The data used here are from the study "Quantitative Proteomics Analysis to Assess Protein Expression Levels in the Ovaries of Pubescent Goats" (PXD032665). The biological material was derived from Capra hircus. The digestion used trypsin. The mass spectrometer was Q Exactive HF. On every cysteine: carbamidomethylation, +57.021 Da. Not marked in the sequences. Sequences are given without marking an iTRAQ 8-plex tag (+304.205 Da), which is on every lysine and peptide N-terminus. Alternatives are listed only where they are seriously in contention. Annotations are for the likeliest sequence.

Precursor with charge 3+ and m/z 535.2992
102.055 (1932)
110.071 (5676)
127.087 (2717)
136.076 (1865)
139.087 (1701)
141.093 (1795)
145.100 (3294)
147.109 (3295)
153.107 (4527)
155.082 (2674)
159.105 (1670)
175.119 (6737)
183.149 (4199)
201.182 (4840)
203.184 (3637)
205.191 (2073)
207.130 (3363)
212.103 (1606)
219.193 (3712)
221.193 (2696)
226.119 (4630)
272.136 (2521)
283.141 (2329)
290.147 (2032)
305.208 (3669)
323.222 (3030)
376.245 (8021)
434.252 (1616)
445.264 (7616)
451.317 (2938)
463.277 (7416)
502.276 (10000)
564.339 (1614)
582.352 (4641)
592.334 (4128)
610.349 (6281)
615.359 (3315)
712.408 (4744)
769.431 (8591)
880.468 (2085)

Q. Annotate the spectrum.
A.
m/z 175.119: y1
m/z 502.276: y5
m/z 615.359: y6
m/z 712.408: y7
m/z 769.431: y8
m/z 376.245: b1
m/z 463.277: b2
m/z 610.349: b3
m/z 272.136: y2-NH3
m/z 880.468: y9-NH3
m/z 445.264: b2-H2O
m/z 592.334: b3-H2O
m/z 582.352: a3
m/z 127.087: int. GP-CO
m/z 155.082: int. GP
m/z 226.119: int. PQ
m/z 283.141: int. PQG

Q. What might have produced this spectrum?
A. ASFPQGPIGGVNR
Match confidence: 0.99
Also possible: none in contention

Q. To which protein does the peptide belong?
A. Acyl-protein thioesterase 1 (A0A8C2QT50), residues 147 to 159 (other genes whose proteins hold it: 1).

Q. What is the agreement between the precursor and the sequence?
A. Since the calculated m/z is 535.3001, the error works out to -1.7 ppm.